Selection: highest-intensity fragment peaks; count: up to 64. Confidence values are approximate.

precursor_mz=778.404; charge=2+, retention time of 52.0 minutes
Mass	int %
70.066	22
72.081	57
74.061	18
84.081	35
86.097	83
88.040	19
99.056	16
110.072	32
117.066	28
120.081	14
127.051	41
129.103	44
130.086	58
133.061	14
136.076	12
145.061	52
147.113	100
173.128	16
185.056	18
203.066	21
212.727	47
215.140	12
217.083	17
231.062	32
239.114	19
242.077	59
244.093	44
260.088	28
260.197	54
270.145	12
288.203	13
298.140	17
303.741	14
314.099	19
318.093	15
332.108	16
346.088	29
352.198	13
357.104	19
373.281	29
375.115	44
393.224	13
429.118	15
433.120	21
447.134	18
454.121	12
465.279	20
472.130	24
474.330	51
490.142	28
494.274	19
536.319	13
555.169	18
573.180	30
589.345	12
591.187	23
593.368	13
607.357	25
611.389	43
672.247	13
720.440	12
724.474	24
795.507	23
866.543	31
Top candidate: GSDDDTVAALHTLLK
Confidence: 0.99
Intensity explained: 78%; Bond coverage: 13 of 14; Order not shown by the fragments: G1-S2
Matched peaks: 147.113 y1; 86.097 imm L/I; 242.077 b3-H2O; 130.086 y1-NH3; 72.081 imm V; 260.197 y2; 145.061 b2; 474.330 y4; 375.115 b4; 129.103 y1-H2O; 611.389 y5; 127.051 b2-H2O; 84.081 imm K-NH3; 110.072 imm H; 231.062 internal DD; 866.543 y8; 573.180 b6-H2O; 346.088 internal DDD; 373.281 y3; 490.142 b5; 260.088 b3; 117.066 a2; 472.130 b5-H2O; 724.474 y6; 591.187 b6; 795.507 y7; 433.120 internal SDDD; 203.066 internal SD; 465.279 internal LHTL; 239.114 internal HT; 357.104 b4-H2O; 88.040 imm D; 314.099 internal DDT-H2O; 74.061 imm T; 185.056 internal SD-H2O; 447.134 internal DDDT; 217.083 internal DT; 332.108 internal DDT; 318.093 internal SDD; 393.224 internal AALH; 352.198 internal LHT; 672.247 b7-H2O; 215.140 internal TL

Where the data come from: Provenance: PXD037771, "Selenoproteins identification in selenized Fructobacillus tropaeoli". Taxonomy: Fructobacillus tropaeoli. The proteins had been digested by trypsin. Instrument and fragmentation method: Q Exactive HF, HCD.